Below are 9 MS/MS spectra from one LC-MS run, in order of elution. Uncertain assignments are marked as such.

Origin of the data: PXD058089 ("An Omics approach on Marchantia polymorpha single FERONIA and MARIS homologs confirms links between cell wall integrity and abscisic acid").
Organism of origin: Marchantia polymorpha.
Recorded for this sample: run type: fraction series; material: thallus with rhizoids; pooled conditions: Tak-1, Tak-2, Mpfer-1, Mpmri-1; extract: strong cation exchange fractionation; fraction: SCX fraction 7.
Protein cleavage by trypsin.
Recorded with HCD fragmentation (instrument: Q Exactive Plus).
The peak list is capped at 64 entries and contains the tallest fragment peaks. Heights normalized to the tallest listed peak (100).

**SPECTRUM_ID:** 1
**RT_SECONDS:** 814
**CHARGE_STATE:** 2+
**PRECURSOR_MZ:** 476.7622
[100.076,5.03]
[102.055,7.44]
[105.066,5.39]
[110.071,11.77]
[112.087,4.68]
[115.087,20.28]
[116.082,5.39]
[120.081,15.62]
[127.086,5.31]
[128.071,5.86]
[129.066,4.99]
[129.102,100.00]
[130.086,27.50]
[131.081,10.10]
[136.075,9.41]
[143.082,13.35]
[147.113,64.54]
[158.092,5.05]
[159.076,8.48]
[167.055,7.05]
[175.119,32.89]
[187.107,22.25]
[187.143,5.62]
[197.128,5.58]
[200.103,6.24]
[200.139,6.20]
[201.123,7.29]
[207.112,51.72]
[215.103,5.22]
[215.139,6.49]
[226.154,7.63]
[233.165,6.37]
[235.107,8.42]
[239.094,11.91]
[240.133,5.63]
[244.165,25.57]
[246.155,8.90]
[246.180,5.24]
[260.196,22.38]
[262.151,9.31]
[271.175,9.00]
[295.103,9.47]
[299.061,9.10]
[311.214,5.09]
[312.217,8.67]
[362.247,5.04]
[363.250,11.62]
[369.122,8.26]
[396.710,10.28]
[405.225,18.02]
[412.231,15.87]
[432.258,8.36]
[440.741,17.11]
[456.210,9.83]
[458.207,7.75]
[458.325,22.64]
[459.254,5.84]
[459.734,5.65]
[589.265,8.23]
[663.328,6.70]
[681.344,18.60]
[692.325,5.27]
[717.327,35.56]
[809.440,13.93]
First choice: AAKEEYLK selected as M+1 - 98%
Matched intensity: 42%; Observed mass: 951.510 Da (M+1 peak); Residues whose order the peaks leave open: E4-Y6
Fragment matches:
mz,ion
102.055,immonium E
115.087,a2
129.102,y1-18
130.086,y1-17
136.075,immonium Y
143.082,b2
147.113,y1
260.196,y2
271.175,b3
396.710,y6-17^2
405.225,y6^2
440.741,y7^2
663.328,y5-18
681.344,y5
692.325,b6
809.440,y6

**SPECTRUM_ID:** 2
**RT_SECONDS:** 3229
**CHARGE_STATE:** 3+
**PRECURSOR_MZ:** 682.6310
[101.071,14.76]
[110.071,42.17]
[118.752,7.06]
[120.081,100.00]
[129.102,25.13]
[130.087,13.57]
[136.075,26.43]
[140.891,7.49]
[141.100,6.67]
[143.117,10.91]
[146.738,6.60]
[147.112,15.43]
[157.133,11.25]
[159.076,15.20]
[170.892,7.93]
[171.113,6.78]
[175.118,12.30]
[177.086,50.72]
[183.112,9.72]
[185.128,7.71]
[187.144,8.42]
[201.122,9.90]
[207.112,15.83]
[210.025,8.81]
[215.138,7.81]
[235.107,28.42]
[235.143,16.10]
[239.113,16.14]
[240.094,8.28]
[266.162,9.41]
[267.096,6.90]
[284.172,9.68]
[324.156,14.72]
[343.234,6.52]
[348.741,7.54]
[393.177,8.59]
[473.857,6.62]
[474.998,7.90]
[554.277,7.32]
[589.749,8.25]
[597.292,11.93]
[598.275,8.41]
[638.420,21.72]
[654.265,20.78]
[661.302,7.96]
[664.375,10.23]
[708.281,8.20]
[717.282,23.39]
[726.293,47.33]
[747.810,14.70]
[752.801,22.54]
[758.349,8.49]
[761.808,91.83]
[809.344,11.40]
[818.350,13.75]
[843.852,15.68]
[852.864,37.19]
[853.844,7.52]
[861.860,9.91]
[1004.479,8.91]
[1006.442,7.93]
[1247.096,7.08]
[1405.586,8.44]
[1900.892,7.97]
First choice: HTSDSVAGHNN(deam)GESGALSFSA - 80%
Observed mass: 2044.871 Da
Fragment matches:
mz,ion
110.071,immonium H
120.081,immonium F
143.117,internal VA-28
157.133,internal AL-28
159.076,y2-18
171.113,internal VA
177.086,y2
183.112,internal LS-18
185.128,internal AL
201.122,internal LS
207.112,internal SF-28
235.107,internal SF
239.113,b2
324.156,y3
393.177,y4-18
589.749,b12^2
654.265,b13^2
717.282,b15-18^2
726.293,b15^2
752.801,b16-18^2
761.808,b16^2
809.344,b17-18^2
818.350,b17^2
852.864,b18-18^2
861.860,b18^2
1006.442,b10

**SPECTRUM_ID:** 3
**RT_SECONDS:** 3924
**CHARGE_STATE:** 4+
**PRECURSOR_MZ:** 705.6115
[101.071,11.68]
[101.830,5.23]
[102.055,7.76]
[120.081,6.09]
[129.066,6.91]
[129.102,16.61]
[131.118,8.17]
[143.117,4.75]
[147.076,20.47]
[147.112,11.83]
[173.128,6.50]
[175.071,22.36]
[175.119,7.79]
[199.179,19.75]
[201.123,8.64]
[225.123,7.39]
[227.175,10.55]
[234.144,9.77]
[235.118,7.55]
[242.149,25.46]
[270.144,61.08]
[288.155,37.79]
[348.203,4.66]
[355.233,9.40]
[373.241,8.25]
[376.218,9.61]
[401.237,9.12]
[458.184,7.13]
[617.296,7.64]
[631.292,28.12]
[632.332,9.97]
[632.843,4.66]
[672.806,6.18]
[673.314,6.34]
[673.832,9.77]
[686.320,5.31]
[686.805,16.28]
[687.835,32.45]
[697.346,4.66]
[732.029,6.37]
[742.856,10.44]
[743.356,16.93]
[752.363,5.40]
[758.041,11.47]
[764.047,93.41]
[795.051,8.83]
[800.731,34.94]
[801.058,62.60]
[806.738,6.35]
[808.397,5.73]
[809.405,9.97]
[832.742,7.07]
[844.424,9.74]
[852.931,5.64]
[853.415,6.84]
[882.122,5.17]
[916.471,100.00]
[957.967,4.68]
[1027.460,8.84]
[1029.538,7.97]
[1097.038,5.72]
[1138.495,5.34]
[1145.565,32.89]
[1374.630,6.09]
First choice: SSLIQPGTSDKSPEQPHIPLTNDAASK selected as M+1 - 99%
Matched intensity: 62%; Protein: Mandelate racemase/muconate lactonizing enzyme C-terminal domain-containing protein (AXG93_723s1220, A0A176VBP3); Organism: Marchantia polymorpha; Observed mass: 2818.417 Da (M+1 peak); Residues whose order the peaks leave open: G7-K11, P13-Q15, P16-I18, P19-D23
Fragment matches:
mz,ion
101.071,immonium Q
102.055,immonium E
129.102,y1-18
147.076,a2
147.112,y1
173.128,internal SL-28
175.071,b2
199.179,internal LI-28
201.123,internal SL
227.175,internal LI
234.144,y2
235.118,internal PH
242.149,internal IQ
270.144,b3-18
288.155,b3
348.203,internal PHI
355.233,internal LIQ
373.241,a4
376.218,y4
401.237,b4
458.184,internal PGTSD
632.332,y12^2
764.047,y22^3
806.738,y23^3
809.405,y15^2
844.424,y24^3
852.931,y16^2
882.122,y25^3
916.471,y9
1097.038,y21^2
1145.565,y22^2

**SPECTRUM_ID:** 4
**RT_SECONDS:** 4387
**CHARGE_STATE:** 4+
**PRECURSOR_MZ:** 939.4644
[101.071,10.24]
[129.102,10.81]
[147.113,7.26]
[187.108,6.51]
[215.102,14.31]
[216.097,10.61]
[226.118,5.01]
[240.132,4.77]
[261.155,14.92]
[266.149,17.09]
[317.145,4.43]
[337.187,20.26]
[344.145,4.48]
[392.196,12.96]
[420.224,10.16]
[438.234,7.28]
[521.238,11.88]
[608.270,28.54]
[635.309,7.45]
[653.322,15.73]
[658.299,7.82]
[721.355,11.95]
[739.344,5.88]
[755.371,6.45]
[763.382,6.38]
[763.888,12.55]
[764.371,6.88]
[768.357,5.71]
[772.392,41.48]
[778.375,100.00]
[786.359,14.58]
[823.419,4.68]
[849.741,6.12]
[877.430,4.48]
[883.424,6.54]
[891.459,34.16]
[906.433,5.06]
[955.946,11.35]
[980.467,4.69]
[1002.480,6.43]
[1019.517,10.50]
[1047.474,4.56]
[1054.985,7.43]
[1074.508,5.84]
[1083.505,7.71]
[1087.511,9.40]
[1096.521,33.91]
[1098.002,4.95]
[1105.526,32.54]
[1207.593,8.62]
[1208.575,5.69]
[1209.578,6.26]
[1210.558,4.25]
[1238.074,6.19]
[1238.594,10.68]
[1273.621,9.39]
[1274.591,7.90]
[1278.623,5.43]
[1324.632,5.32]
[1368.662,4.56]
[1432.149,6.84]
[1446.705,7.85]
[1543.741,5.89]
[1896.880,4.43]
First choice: VDEGSGLQPVGAVHSPHENPTTPPAATSQIGISEMNK selected as M+2 - 99%
Matched intensity: 74%; Observed mass: 3753.828 Da (M+2 peak); Residues whose order the peaks leave open: V1-D2, G4-L7, V10-N19, P20-T22, P23-A25, T27-S28
Fragment matches:
mz,ion
101.071,immonium Q
129.102,y1-18
147.113,y1
187.108,a2
215.102,b2
216.097,internal SQ
226.118,internal QP
240.132,internal PAA
261.155,y2
266.149,internal PPA
317.145,internal TSQ
337.187,internal PPAA
344.145,b3
392.196,y3
438.234,internal PPAAT
521.238,y4
608.270,y5
658.299,b7
721.355,y6
763.382,y15-18^2
763.888,y15-18^2 M+1
768.357,b8-18
772.392,y15^2
778.375,y7
786.359,b8
883.424,b9
891.459,y8
955.946,b19^2
1002.480,y9-17
1019.517,y9
1096.521,b22-18^2
1105.526,b22^2
1207.593,y11
1273.621,b26^2
1278.623,y12

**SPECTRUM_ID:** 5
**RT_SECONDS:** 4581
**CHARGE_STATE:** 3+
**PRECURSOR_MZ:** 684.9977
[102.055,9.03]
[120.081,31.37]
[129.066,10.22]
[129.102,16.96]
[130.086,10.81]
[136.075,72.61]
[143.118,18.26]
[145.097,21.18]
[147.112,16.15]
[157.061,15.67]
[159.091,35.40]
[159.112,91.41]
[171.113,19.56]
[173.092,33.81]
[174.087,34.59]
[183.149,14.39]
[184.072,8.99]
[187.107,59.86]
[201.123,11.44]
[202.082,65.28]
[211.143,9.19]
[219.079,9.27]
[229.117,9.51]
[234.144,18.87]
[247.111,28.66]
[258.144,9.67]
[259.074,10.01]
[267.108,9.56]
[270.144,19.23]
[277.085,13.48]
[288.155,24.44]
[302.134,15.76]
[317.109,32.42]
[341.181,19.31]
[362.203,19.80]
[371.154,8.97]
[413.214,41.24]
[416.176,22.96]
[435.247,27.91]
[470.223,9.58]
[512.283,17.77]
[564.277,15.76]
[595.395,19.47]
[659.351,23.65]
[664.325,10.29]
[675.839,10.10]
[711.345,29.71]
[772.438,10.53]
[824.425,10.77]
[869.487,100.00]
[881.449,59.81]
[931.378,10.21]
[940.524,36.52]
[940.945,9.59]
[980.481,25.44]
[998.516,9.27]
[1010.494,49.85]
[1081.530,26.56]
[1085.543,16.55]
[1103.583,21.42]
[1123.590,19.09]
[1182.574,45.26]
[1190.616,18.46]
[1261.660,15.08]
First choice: NSDVVEM(ox)ASYAPLFVHEK selected as M+1 - 99%
Matched intensity: 48%; Protein: non-reducing end alpha-L-arabinofuranosidase (AXG93_392s1050, A0A176WQ59); Organism: Marchantia polymorpha; Observed mass: 2051.971 Da (M+1 peak); Residues whose order the peaks leave open: N1-S2, V5-M7, H16-E17
Fragment matches:
mz,ion
102.055,immonium E
120.081,immonium F
129.102,y1-18
130.086,y1-17
136.075,immonium Y
147.112,y1
174.087,a2
183.149,internal PL-28
184.072,b2-18
201.123,internal VE-28
202.082,b2
211.143,internal PL
219.079,internal M(ox)A
229.117,internal VE
258.144,y2-18
259.074,internal EM(ox)-18
267.108,internal HE
277.085,internal EM(ox)
302.134,internal SDV
317.109,b3
413.214,y3
416.176,b4
435.247,y7^2
512.283,y4
659.351,y5
772.438,y6
869.487,y7
931.378,b9-18
940.524,y8
1103.583,y9
1190.616,y10
1261.660,y11

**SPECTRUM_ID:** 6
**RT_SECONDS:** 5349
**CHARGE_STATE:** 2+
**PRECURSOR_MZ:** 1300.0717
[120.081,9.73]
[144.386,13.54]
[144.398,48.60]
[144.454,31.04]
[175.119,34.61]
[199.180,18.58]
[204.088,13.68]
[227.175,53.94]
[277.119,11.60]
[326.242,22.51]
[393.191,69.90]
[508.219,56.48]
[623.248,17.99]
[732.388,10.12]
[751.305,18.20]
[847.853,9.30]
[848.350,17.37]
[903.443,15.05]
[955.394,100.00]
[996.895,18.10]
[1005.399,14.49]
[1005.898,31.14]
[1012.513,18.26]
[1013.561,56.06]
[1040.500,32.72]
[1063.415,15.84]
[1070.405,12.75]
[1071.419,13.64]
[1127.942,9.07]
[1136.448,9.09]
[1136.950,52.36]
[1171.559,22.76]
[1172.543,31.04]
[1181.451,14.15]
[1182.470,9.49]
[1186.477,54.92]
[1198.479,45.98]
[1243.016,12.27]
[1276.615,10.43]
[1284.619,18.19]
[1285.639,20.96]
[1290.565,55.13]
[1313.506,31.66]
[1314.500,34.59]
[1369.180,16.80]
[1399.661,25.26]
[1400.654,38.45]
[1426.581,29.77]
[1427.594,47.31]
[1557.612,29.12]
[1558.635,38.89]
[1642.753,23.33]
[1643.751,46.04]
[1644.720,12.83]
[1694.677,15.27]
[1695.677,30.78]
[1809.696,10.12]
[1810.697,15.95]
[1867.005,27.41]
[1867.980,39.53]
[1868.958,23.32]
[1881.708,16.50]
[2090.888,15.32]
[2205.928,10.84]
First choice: ILVFDEADHMLDQDGFQDDSMR selected as M+2 - 98%
Matched intensity: 68%; Protein: RNA helicase (AXG93_1923s1700, A0A176VDJ7); Organism: Marchantia polymorpha; Observed mass: 2598.129 Da (M+2 peak); Residues whose order the peaks leave open: F4-D5, E6-A7, G15-F16, S20-M21
Fragment matches:
mz,ion
120.081,immonium F
175.119,y1
199.180,a2
227.175,b2
326.242,b3
393.191,y3
508.219,y4
623.248,y5
751.305,y6
847.853,y14^2
848.350,y14^2 M+1
903.443,b8
955.394,y8
996.895,y17-17^2
1005.399,y17^2
1005.898,y17^2 M+1
1012.513,a9
1040.500,b9
1070.405,y9
1127.942,y19-17^2
1136.448,y19^2
1136.950,y19^2 M+1
1171.559,b10
1181.451,y10-17
1198.479,y10
1284.619,b11
1290.565,p-17^2
1313.506,y11
1314.500,y11 M+1
1399.661,b12
1400.654,b12 M+1
1426.581,y12
1427.594,y12 M+1
1557.612,y13
1642.753,b14
1643.751,b14 M+1
1694.677,y14
1695.677,y14 M+1
1809.696,y15
1810.697,y15 M+1

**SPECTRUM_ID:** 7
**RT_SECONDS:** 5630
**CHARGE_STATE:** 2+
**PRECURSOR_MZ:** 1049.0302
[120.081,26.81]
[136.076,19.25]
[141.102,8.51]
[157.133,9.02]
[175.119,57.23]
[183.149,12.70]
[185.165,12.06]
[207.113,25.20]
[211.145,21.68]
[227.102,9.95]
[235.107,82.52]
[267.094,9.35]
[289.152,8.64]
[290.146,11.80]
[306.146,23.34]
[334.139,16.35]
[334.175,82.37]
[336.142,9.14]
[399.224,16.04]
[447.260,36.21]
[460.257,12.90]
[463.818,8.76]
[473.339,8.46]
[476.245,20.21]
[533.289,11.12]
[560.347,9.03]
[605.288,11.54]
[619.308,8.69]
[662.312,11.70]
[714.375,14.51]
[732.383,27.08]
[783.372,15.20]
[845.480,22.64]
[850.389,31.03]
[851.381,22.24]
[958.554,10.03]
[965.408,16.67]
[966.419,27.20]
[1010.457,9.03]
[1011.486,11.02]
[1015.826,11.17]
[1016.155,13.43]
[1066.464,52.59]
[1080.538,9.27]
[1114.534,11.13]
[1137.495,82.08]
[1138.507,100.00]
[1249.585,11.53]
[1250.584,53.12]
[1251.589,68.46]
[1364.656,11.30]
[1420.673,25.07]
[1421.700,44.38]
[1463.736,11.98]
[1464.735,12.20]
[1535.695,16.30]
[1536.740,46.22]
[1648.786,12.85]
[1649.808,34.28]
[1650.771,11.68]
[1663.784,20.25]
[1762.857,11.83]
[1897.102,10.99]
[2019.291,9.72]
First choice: SFVILDGLLATDSTGESVDR selected as M+2 - 99%
Matched intensity: 63%; Observed mass: 2096.046 Da (M+2 peak); Residues whose order the peaks leave open: S1-F2, S13-T14, S17-V18
Fragment matches:
mz,ion
120.081,immonium F
175.119,y1
207.113,a2
235.107,b2
290.146,y2
334.175,b3
399.224,internal ILDG
447.260,b4
476.245,y4
560.347,b5
605.288,y5
662.312,y6
714.375,b7-18
732.383,b7
845.480,b8
850.389,y8
958.554,b9
965.408,y9
966.419,y9 M+1
1066.464,y10
1137.495,y11
1138.507,y11 M+1
1250.584,y12
1251.589,y12 M+1
1420.673,y14
1535.695,y15
1648.786,y16

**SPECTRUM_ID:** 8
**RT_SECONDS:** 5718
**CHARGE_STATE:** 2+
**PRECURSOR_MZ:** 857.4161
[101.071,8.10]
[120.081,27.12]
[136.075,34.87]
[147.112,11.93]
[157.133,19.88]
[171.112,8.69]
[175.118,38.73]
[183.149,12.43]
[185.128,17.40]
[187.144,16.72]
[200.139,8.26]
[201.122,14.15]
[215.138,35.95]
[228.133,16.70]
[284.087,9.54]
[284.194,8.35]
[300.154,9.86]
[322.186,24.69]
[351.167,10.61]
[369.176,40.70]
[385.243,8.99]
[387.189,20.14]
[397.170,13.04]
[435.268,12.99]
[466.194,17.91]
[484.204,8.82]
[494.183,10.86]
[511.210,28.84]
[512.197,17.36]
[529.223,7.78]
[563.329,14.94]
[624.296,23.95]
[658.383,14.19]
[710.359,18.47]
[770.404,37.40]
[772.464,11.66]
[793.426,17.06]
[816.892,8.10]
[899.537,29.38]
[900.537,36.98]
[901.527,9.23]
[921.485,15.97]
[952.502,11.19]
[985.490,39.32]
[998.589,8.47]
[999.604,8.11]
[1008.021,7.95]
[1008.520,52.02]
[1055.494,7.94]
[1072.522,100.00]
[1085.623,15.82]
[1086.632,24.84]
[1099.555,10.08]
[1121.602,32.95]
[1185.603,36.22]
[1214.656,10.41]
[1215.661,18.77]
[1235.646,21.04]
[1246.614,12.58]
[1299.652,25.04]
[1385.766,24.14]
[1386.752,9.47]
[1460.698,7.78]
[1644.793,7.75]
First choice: EN(deam)GLNLSQFM(ox)QLFR - 98%
Error: -0.9 ppm; Matched intensity: 46%; Protein: Bifunctional inhibitor/plant lipid transfer protein/seed storage helical domain-containing protein (Mp_7g02530, A0AAF6BVE8); Organism: Marchantia polymorpha; Observed mass: 1712.818 Da; Residues whose order the peaks leave open: E1-L4, Q8-F9
Fragment matches:
mz,ion
101.071,immonium Q
120.081,immonium F
175.118,y1
284.087,b3-18
322.186,y2
397.170,b4-18
435.268,y3
511.210,b5-18
512.197,b5-17
529.223,b5
563.329,y4
624.296,b6-18
710.359,y5
921.485,y7-64
985.490,y7
1008.520,y8-64
1055.494,y8-17
1072.522,y8
1121.602,y9-64
1185.603,y9
1235.646,y10-64
1299.652,y10

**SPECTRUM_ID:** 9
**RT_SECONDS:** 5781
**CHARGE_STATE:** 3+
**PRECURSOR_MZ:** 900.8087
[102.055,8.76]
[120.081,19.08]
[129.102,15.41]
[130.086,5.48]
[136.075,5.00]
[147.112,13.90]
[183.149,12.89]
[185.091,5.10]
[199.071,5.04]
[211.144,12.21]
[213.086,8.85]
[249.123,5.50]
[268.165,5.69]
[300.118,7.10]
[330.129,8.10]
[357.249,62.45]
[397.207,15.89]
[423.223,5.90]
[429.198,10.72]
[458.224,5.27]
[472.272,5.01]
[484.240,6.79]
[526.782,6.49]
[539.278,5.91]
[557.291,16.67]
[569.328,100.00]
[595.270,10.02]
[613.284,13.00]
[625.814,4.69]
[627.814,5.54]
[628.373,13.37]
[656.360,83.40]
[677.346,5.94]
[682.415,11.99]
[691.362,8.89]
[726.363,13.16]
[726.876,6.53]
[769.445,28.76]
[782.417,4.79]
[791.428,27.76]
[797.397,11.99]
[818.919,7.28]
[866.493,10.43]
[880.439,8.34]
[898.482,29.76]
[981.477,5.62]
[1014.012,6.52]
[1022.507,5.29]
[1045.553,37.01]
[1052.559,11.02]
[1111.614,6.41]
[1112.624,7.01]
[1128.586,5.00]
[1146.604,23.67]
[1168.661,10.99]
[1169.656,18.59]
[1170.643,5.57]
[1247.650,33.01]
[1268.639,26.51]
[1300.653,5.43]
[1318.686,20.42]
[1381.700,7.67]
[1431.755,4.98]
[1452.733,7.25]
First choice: KVDDVVPLGESELATTFESIPDPLK selected as M+1 - 99%
Matched intensity: 79%; Protein: Uncharacterized protein (AXG93_815s1620, A0A176W0C1); Organism: Marchantia polymorpha; Observed mass: 2699.404 Da (M+1 peak); Residues whose order the peaks leave open: K1-D4, P7-L8, G9-E10, S11-E12, P23-L24
Fragment matches:
mz,ion
102.055,immonium E
120.081,immonium F
129.102,y1-18
130.086,y1-17
147.112,y1
185.091,internal PD-28
211.144,b2-17
213.086,internal PD
249.123,internal TF
268.165,internal PLG
330.129,internal VDD
357.249,y3
397.207,internal PLGE
423.223,internal IPDP
429.198,internal VDDV
458.224,b4
472.272,y4
484.240,internal PLGES
526.782,b10^2
539.278,b5-18
557.291,b5
569.328,y5
613.284,internal PLGESE
625.814,b12-18^2
656.360,b6
682.415,y6
691.362,b13^2
726.876,b14^2
769.445,y7
818.919,b16-18^2
866.493,b8
880.439,y16-17^2
898.482,y8
1014.012,y19-17^2
1045.553,y9
1052.559,b10
1128.586,y10-18
1146.604,y10
1247.650,y11
1268.639,b12
1318.686,y12
1381.700,b13
1431.755,y13